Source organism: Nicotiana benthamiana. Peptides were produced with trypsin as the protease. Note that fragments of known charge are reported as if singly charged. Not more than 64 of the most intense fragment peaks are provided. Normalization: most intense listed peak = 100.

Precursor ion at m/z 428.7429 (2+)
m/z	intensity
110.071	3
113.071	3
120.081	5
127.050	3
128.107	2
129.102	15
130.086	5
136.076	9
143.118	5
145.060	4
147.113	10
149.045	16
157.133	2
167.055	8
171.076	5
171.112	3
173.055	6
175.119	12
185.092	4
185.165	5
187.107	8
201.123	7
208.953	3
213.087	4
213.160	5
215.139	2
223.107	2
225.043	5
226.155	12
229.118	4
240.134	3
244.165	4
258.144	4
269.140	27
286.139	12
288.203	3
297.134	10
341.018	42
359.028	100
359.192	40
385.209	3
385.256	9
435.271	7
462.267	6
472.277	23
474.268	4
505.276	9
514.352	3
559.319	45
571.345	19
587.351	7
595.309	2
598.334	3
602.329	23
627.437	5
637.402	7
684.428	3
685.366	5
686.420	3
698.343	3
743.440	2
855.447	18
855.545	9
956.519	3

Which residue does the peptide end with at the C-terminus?
K, lysine.

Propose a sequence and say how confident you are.
* DGLVLPDK (0.95)

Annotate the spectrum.
147.113 (y1), 359.192 (y3), 472.277 (y4), 571.345 (y5), 684.428 (y6), 173.055 (b2), 286.139 (b3), 385.209 (b4), 129.102 (y1-H2O), 130.086 (y1-NH3), 145.060 (a2), 258.144 (a3)

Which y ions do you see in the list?
y1, y3, y4, y5 and y6.

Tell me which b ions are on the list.
b2, b3 and b4.